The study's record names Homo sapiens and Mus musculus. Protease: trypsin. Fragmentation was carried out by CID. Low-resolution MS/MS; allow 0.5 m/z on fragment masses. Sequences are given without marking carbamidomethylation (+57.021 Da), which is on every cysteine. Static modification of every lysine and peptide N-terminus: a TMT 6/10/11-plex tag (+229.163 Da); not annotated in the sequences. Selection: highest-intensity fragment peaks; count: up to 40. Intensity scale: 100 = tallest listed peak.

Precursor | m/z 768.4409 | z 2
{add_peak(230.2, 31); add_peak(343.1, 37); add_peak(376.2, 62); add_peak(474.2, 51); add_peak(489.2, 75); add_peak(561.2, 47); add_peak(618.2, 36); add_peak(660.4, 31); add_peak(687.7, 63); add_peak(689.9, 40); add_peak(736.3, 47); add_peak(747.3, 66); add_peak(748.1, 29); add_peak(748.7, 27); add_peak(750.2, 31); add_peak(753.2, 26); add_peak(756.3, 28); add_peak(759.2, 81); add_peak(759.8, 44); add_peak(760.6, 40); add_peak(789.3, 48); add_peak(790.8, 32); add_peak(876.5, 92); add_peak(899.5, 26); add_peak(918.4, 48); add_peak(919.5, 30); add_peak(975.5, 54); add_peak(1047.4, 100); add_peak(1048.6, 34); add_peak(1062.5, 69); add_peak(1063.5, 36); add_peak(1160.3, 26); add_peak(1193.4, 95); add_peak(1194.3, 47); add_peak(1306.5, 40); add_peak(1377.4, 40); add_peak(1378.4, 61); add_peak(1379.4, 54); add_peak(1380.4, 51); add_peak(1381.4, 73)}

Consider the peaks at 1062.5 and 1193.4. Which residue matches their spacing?
The gap amounts to 130.9; the matching residue is methionine (M) at residue mass 131.0.

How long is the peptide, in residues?
9 amino acid residues.

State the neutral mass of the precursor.
The expression (m/z − 1.00728) × 2 evaluates to 1534.867 Da.

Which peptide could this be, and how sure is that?
- LMSVEEELK - high

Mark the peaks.
376.2 [y1+] | 489.2 [y2+] | 618.2 [y3+] | 747.3 [y4+] | 876.5 [y5+] | 975.5 [y6+] | 1062.5 [y7+] | 1193.4 [y8+] | 343.1 [b1+] | 474.2 [b2+] | 561.2 [b3+] | 789.3 [b5+] | 918.4 [b6+] | 1047.4 [b7+] | 1160.3 [b8+] | 759.2 [p-H2O++] | 748.1 [y4+ isotope] | 919.5 [b6+ isotope] | 1048.6 [b7+ isotope] | 1063.5 [y7+ isotope] | 1194.3 [y8+ isotope]